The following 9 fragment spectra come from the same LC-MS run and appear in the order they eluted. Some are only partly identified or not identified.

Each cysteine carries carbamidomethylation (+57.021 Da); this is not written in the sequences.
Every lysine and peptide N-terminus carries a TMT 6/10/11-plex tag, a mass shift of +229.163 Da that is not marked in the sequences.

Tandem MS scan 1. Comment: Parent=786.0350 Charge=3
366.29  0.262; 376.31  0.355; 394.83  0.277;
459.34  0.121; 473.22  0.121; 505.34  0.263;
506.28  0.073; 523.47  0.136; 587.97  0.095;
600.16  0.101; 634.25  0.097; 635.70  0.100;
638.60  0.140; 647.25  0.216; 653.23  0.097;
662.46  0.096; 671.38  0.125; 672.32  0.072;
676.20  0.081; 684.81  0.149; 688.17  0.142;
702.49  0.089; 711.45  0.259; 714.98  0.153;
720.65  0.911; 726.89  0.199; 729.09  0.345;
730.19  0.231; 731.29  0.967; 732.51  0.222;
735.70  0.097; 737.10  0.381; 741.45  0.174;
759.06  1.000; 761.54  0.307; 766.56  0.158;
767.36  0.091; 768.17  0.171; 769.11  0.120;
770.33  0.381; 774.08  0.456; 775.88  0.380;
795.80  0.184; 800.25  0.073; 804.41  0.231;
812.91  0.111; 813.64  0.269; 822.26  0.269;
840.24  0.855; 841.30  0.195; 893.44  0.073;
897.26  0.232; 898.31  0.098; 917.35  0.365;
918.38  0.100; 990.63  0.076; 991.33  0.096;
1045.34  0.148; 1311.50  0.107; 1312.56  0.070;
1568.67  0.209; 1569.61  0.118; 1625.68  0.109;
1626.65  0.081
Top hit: SSS[Phospho]PTAGPSTEGAEGPEEK
Confidence: more likely than not
Competing matches: SS[Phospho]SPTAGPSTEGAEGPEEK, less likely
The site of the modification is ambiguous.
From protein: Lysine-specific demethylase 2B (KDM2B, Q8NHM5) | Residues: 912-930
Assigned peaks (first sequence): {"366.29": "y4(2+)", "376.31": "y1 or a2", "394.83": "y5(2+)", "459.34": "y6(2+)", "473.22": "b3-H3PO4", "505.34": "y2", "506.28": "y2 iso1", "587.97": "y9(2+)", "634.25": "y3", "635.70": "b12-H3PO4(2+)", "638.60": "y10(2+)", "647.25": "b11-H2O(2+)", "671.38": "b13-H3PO4(2+)", "684.81": "b12(2+)", "720.65": "b13(2+)", "731.29": "y4", "735.70": "b14-H3PO4(2+)", "759.06": "y13(2+)", "770.33": "y5-H2O", "775.88": "b14-H2O(2+)", "804.41": "b15-H2O(2+)", "812.91": "b16-H3PO4(2+)", "813.64": "b15(2+)", "822.26": "b6-H2O", "840.24": "b6", "841.30": "b6 iso1", "893.44": "y16(2+)", "897.26": "b7", "898.31": "b7 iso1", "917.35": "y6", "918.38": "y6 iso1", "991.33": "b18(2+)", "1045.34": "y8", "1311.50": "b11", "1312.56": "b11 iso1", "1568.67": "b14", "1569.61": "b14 iso1", "1625.68": "b15", "1626.65": "b15 iso1"}

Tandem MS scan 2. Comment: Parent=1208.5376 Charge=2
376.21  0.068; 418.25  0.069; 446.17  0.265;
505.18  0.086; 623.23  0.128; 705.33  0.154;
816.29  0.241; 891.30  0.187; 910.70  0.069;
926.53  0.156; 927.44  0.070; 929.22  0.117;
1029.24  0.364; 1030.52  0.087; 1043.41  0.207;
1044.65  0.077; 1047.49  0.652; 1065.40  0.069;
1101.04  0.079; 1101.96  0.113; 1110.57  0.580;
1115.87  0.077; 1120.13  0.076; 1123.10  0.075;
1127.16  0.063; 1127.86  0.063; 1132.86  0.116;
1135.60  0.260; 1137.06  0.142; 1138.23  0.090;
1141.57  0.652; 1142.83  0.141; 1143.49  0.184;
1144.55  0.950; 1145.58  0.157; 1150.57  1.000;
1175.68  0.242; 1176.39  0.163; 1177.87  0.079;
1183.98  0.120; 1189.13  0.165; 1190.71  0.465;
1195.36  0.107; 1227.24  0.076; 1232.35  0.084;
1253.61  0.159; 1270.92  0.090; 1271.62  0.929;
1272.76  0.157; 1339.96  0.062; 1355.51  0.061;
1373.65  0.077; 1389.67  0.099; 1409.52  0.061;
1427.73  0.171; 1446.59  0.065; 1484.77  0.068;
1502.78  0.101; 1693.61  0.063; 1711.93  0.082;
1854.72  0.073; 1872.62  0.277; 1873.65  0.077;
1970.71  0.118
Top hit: SEPSGEINIDSS[Phospho]GETVGSGER
Confidence: more likely than not
Competing matches: SEPSGEINIDS[Phospho]SGETVGSGER, less likely
The site of the modification is ambiguous.
From protein: Condensin-2 complex subunit D3 (NCAPD3, P42695) | Residues: 520-540
Assigned peaks (first sequence): {"418.25": "a2", "446.17": "b2", "505.18": "y5", "705.33": "y7", "816.29": "b6", "891.30": "y9", "1043.41": "b8", "1047.49": "y11-H3PO4", "1253.61": "b10-H2O", "1271.62": "b10", "1272.76": "b10 iso1", "1355.51": "y13-H2O", "1373.65": "y13", "1389.67": "y14-H3PO4", "1427.73": "b12-H3PO4", "1484.77": "b13-H3PO4", "1502.78": "y15-H3PO4", "1693.61": "b14-H2O", "1970.71": "y19"}

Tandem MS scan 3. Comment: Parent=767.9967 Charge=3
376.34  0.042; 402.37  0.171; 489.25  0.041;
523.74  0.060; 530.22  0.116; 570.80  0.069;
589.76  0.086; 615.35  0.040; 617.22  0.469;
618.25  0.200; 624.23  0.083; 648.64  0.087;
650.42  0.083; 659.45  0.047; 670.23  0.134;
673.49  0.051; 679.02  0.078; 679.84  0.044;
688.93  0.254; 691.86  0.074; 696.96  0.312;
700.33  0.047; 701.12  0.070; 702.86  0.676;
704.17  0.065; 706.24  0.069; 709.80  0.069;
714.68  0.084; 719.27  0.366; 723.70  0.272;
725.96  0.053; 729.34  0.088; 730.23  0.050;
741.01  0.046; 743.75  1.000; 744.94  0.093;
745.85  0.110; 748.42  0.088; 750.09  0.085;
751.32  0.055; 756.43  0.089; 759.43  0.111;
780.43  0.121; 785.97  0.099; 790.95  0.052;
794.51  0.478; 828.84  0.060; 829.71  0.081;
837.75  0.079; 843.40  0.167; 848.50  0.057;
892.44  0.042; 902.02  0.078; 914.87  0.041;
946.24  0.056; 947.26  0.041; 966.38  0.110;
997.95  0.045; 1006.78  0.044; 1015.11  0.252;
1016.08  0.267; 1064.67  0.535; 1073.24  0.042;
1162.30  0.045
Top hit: SGYIS[Phospho]ESENS[Phospho]EISQQVR
Confidence: highly likely
Competing matches: SGYISES[Phospho]ENS[Phospho]EISQQVR, less likely
The site of the modification is ambiguous.
Molecular formula: C86[13C]4H147N24[15N]O41P2 | Bond coverage: 9 of 16 | From protein: ATPase family AAA domain-containing protein 5 (ATAD5, Q96QE3) | Residues: 302-318
Assigned peaks (first sequence): {"402.37": "y3", "530.22": "y4", "570.80": "y9(2+)", "589.76": "b9-H3PO4(2+)", "617.22": "y5", "618.25": "y5 iso1", "650.42": "b4", "673.49": "b10-H3PO4(2+)", "679.02": "y11(2+)", "719.27": "b5-H3PO4", "743.75": "y12(2+)", "794.51": "b12-H3PO4(2+)", "837.75": "b13-H3PO4(2+)", "843.40": "b12(2+)", "848.50": "b6-H3PO4", "902.02": "b14-H3PO4(2+)", "946.24": "b6", "947.26": "b6 iso1", "966.38": "b15-H3PO4(2+)", "1015.11": "b15(2+)", "1064.67": "b16(2+)", "1162.30": "b8"}

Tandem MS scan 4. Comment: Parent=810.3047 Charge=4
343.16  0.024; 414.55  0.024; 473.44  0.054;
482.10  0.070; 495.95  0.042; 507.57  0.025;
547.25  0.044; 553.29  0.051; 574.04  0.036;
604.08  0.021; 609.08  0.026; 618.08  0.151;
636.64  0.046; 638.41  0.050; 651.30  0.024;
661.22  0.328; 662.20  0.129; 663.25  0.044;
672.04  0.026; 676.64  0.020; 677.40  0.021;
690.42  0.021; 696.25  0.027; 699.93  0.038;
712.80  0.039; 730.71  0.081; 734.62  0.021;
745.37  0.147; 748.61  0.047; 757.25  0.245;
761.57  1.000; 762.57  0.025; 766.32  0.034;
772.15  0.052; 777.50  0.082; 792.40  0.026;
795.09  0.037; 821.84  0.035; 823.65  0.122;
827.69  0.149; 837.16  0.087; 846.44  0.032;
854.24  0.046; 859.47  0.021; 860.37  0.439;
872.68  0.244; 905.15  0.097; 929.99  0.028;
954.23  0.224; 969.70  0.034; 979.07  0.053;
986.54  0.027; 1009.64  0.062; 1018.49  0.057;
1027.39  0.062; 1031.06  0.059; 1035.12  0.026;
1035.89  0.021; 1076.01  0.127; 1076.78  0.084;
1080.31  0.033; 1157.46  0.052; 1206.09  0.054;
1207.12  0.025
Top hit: EGMNPS[Phospho]YDEYADS[Phospho]DEDQHDAYLER
Confidence: highly likely
Molecular formula: C126[13C]4H187N32[15N]O58P2S | Bond coverage: 10 of 23 | From protein: FACT complex subunit SSRP1 (SSRP1, Q08945) | Residues: 432-455
Assigned peaks: {"547.25": "b3", "651.30": "y5", "661.22": "b4", "662.20": "b4 iso1", "730.71": "y12-H3PO4(2+)", "766.32": "y6", "792.40": "b12-H3PO4(2+)", "823.65": "y14-H3PO4(2+)", "837.16": "y13(2+)", "860.37": "y20(3+)", "872.68": "y14(2+)", "905.15": "y15-H3PO4(2+)", "954.23": "y15(2+)", "1018.49": "y16(2+)", "1076.01": "y17(2+)", "1157.46": "y18(2+)"}

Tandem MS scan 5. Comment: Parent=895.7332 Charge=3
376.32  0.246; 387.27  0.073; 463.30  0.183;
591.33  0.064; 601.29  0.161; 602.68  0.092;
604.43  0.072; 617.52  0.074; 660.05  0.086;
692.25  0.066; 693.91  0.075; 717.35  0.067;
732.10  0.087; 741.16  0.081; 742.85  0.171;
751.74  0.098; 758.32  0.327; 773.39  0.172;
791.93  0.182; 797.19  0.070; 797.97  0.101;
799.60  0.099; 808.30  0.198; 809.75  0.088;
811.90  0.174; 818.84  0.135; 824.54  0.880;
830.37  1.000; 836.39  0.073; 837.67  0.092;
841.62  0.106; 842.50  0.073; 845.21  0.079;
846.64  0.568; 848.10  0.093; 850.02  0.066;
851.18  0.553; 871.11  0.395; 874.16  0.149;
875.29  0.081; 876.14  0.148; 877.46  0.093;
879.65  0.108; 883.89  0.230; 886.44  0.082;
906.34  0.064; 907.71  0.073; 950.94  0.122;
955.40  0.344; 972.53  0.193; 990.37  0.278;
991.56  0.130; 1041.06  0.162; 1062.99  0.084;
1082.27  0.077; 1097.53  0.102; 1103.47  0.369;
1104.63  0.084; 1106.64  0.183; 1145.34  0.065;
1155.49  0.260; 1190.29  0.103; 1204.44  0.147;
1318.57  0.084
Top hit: NSADDEELTNDS[Phospho]LTLS[Phospho]QSK
Confidence: almost certain
Molecular formula: C98[13C]8H177N25[15N]2O49P2 | Bond coverage: 11 of 18 | From protein: PHD finger protein 14 (PHF14, O94880) | Residues: 279-297
Assigned peaks: {"376.32": "y1", "387.27": "y5-H3PO4(2+)", "463.30": "y2", "591.33": "y3", "602.68": "b9(2+)", "660.05": "b10(2+)", "692.25": "y10-H3PO4(2+)", "717.35": "b11(2+)", "742.85": "y11-H3PO4(2+)", "751.74": "b12-H3PO4(2+)", "758.32": "y4", "773.39": "y5-H3PO4", "791.93": "y11(2+) or b12-H2O(2+)", "799.60": "y12-H3PO4(2+)", "808.30": "b13-H3PO4(2+)", "907.71": "b14(2+)", "955.40": "b15-H2O(2+) or y6-NH3", "972.53": "y6", "990.37": "b7", "991.56": "b7 iso1", "1062.99": "b17-H3PO4(2+)", "1103.47": "b8", "1104.63": "b8 iso1", "1106.64": "b18-H3PO4(2+)", "1155.49": "b18(2+)", "1204.44": "b9", "1318.57": "b10"}

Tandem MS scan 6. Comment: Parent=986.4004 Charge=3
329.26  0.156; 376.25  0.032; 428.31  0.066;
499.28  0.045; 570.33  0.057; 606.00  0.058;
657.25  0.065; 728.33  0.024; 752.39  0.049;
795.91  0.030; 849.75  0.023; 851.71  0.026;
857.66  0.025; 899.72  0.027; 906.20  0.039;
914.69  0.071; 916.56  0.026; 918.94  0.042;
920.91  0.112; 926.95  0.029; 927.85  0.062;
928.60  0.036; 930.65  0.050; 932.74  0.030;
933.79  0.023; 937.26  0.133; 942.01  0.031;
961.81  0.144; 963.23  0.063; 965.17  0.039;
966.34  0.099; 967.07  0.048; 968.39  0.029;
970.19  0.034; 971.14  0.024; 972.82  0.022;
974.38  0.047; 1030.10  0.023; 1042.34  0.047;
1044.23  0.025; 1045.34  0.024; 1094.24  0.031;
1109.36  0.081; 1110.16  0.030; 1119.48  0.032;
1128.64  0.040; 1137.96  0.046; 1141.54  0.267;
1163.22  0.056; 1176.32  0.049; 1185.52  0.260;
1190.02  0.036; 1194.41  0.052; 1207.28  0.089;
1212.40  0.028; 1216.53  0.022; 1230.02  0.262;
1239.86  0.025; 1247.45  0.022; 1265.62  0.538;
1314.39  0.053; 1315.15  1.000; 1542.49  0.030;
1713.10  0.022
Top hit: IMEET[Phospho]S[Phospho]GM[Oxidation]EEEEEEESIAAVPGR
Confidence: about even
Competing matches: IM[Oxidation]EET[Phospho]S[Phospho]GMEEEEEEESIAAVPGR, less likely
The site of the modification is ambiguous.
From protein: Bromodomain adjacent to zinc finger domain protein 2A (BAZ2A, Q9UIF9) | Residues: 1046-1068
Assigned peaks (first sequence): {"329.26": "y3", "428.31": "y4", "499.28": "y5", "570.33": "y6", "752.39": "y8-H2O", "899.72": "y9", "916.56": "b13-H3PO4(2+)", "1030.10": "b14(2+)", "1109.36": "a7", "1119.48": "b7-H2O", "1137.96": "b16(2+)", "1185.52": "b17-H2O(2+)", "1216.53": "b19-H3PO4(2+)", "1230.02": "b18(2+)", "1265.62": "b19(2+)", "1315.15": "b20(2+)", "1542.49": "b10"}

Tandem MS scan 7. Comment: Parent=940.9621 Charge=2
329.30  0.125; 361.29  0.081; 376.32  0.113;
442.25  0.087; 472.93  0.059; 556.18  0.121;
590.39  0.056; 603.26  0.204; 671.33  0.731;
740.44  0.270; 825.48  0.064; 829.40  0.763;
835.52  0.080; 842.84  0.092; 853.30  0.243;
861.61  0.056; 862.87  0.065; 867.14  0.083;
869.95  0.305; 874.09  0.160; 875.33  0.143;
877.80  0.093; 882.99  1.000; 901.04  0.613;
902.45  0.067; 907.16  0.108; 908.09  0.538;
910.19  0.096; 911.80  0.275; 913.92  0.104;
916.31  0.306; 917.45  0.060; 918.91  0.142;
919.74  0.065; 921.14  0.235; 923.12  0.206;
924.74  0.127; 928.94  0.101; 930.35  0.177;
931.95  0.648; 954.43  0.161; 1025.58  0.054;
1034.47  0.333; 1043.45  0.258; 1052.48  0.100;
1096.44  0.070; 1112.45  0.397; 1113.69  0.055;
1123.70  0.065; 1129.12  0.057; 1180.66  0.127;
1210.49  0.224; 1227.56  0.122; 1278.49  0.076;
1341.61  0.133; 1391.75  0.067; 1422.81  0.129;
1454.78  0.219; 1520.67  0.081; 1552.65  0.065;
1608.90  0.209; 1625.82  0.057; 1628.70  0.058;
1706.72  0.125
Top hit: VLNDS[Phospho]LTPEIEADR
Confidence: almost certain
Molecular formula: C74[13C]4H131N19[15N]O31P | Bond coverage: 11 of 13 | From protein: Dachshund homolog 1 (DACH1, Q9UI36) | Residues: 721-734
Assigned peaks: {"329.30": "b1", "361.29": "y3", "442.25": "b2", "556.18": "b3", "603.26": "y5", "671.33": "b4", "740.44": "b5-H3PO4", "829.40": "y7", "853.30": "b6-H3PO4", "930.35": "y8", "931.95": "parent-H2O(2+)", "954.43": "b7-H3PO4", "1025.58": "y9-H2O", "1034.47": "b7-H2O", "1043.45": "y9", "1052.48": "b7", "1112.45": "y10-H3PO4", "1180.66": "b9-H3PO4", "1210.49": "y10", "1227.56": "y11-H3PO4", "1278.49": "b9", "1341.61": "y12-H3PO4", "1391.75": "b10", "1422.81": "b11-H3PO4", "1454.78": "y13-H3PO4", "1520.67": "b11", "1552.65": "y13", "1608.90": "b13-H3PO4", "1706.72": "b13"}

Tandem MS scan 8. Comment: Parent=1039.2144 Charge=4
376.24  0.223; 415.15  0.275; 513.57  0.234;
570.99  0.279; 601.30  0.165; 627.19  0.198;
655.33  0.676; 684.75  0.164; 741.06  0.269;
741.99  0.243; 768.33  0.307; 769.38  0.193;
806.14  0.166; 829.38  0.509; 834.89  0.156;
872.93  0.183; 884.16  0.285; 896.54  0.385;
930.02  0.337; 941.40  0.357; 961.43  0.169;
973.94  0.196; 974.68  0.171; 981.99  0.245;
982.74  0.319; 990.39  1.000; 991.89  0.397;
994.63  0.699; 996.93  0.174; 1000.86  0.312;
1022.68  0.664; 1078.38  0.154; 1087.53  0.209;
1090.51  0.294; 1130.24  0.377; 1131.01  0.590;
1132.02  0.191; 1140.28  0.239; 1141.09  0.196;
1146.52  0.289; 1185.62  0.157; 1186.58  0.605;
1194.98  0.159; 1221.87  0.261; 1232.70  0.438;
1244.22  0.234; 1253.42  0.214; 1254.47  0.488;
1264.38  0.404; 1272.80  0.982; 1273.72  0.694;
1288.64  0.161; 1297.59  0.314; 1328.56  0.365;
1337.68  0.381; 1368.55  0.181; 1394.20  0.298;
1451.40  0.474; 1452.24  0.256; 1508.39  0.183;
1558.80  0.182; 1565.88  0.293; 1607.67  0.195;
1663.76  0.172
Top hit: AASPVLQEDIDIEGVQSEGQDNGAEDS[Phospho]GDTEDELRR
Confidence: more likely than not
Competing matches: AASPVLQEDIDIEGVQS[Phospho]EGQDNGAEDSGDTEDELRR, less likely; AASPVLQEDIDIEGVQSEGQDNGAEDSGDT[Phospho]EDELRR, less likely
The site of the modification is ambiguous.
From protein: DNA repair protein XRCC1 (XRCC1, P18887) | Residues: 459-494
Assigned peaks (first sequence): {"570.99": "b9(2+)", "655.33": "b5", "768.33": "b6", "769.38": "b6 iso1", "884.16": "b15(2+)", "896.54": "b7", "1022.68": "y18(2+)", "1090.51": "y9", "1130.24": "y20(2+)", "1185.62": "y21-H2O(2+)", "1232.70": "y33(3+)", "1244.22": "y22(2+)", "1272.80": "y23(2+)", "1368.55": "b11", "1451.40": "y26(2+)"}

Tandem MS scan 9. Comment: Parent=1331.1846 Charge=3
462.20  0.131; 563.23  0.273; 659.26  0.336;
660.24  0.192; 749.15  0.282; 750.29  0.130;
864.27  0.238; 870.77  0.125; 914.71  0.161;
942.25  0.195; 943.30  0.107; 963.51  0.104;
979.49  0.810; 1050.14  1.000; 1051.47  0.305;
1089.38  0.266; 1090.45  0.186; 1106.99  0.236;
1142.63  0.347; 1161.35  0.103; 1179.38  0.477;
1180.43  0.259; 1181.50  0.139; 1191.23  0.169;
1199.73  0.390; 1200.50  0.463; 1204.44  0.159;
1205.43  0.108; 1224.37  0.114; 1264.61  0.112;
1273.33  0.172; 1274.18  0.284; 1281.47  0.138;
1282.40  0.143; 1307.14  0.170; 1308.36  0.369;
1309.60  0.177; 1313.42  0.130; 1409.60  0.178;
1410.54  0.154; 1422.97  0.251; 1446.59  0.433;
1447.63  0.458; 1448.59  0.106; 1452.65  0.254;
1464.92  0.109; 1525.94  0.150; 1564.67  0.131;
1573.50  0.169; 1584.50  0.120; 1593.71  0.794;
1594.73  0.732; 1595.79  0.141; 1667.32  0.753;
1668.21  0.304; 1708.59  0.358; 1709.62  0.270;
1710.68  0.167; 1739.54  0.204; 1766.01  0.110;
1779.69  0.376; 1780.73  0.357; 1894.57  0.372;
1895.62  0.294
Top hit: ENGEPDAFDELFDADGDGES[Phospho]YTEEADDGETGETR
Confidence: highly likely
Competing matches: ENGEPDAFDELFDADGDGESYT[Phospho]EEADDGETGETR, less likely
The site of the modification is ambiguous.
Molecular formula: C158[13C]4H233N39[15N]O76P | Bond coverage: 20 of 33 | From protein: Protein MCM10 homolog (MCM10, Q7L590) | Residues: 35-68
Assigned peaks (first sequence): {"462.20": "y4", "563.23": "y5", "659.26": "b4", "660.24": "b4 iso1", "749.15": "y7", "750.29": "y7 iso1", "864.27": "y8", "942.25": "b7", "943.30": "b7 iso1", "963.51": "y17(2+)", "979.49": "y9", "1050.14": "y10", "1089.38": "b8", "1090.45": "b8 iso1", "1106.99": "y20(2+)", "1142.63": "y21(2+)", "1161.35": "b20-H3PO4(2+) or y11-H2O", "1179.38": "y11", "1180.43": "y11 iso1", "1199.73": "y22(2+)", "1204.44": "b9", "1205.43": "b9 iso1", "1224.37": "y23-H3PO4(2+)", "1273.33": "y23(2+)", "1308.36": "y12", "1409.60": "y13", "1410.54": "y13 iso1", "1422.97": "b24-H3PO4(2+)", "1446.59": "b11", "1447.63": "b11 iso1", "1525.94": "y27(2+)", "1564.67": "b26(2+)", "1573.50": "b27-H3PO4(2+)", "1593.71": "b12", "1594.73": "b12 iso1", "1667.32": "y30(2+)", "1708.59": "b13", "1709.62": "b13 iso1", "1739.54": "y15", "1766.01": "b30(2+)", "1779.69": "b14", "1780.73": "b14 iso1", "1894.57": "b15", "1895.62": "b15 iso1"}

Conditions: Source organism: Homo sapiens. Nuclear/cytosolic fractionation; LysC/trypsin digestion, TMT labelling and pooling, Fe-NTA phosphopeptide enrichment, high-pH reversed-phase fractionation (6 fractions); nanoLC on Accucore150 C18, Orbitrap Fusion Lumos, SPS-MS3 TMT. Experimental condition: strain: HEK293T; material: cells; extract: phosphopeptide enrichment (Fe-NTA); fraction: 2. Proteolysis: trypsin. Note that the data were acquired on Orbitrap Fusion Lumos with CID fragmentation. Fragment tolerance: 0.5 m/z.